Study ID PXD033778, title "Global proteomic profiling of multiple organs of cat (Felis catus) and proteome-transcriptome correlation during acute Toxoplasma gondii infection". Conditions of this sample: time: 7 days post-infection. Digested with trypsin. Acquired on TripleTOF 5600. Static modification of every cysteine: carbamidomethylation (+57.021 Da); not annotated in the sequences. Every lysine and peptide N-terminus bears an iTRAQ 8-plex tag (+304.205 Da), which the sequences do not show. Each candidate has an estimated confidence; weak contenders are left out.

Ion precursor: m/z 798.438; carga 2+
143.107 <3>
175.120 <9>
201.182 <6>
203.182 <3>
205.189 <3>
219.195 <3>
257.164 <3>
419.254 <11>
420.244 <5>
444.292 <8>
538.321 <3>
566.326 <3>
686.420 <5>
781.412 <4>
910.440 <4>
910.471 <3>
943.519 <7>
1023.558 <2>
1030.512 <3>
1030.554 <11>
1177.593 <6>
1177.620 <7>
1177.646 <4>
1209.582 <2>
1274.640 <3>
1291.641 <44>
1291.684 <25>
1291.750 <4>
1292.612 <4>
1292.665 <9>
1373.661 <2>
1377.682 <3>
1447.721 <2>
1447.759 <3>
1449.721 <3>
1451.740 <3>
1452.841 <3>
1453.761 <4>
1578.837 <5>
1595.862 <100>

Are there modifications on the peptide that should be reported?
No, none.

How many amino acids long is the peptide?
Its length is 12 residues.

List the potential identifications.
NFSGAELEGLVR [0.99]

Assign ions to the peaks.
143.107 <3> unassigned
175.120 <9> y1
201.182 <6> unassigned
203.182 <3> unassigned
205.189 <3> unassigned
219.195 <3> unassigned
257.164 <3> y2-17
419.254 <11> b1
420.244 <5> unassigned
444.292 <8> y4
538.321 <3> a2
566.326 <3> b2
686.420 <5> y6
781.412 <4> b5
910.440 <4> unassigned
910.471 <3> b6
943.519 <7> y9
1023.558 <2> b7
1030.512 <3> unassigned
1030.554 <11> y10
1177.593 <6> unassigned
1177.620 <7> y11
1177.646 <4> unassigned
1209.582 <2> b9
1274.640 <3> unassigned
1291.641 <44> unassigned
1291.684 <25> unassigned
1291.750 <4> unassigned
1292.612 <4> unassigned
1292.665 <9> unassigned
1373.661 <2> unassigned
1377.682 <3> unassigned
1447.721 <2> unassigned
1447.759 <3> unassigned
1449.721 <3> unassigned
1451.740 <3> unassigned
1452.841 <3> unassigned
1453.761 <4> unassigned
1578.837 <5> unassigned
1595.862 <100> parent

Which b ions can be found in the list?
b1, b2, b5, b6, b7 and b9.

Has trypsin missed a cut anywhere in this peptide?
The peptide contains none.

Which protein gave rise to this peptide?
Vesicle-fusing ATPase (NSF, A0ABI7Y1H0), residues 537 to 548.

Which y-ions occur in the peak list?
y1, y4, y6, y9, y10 and y11.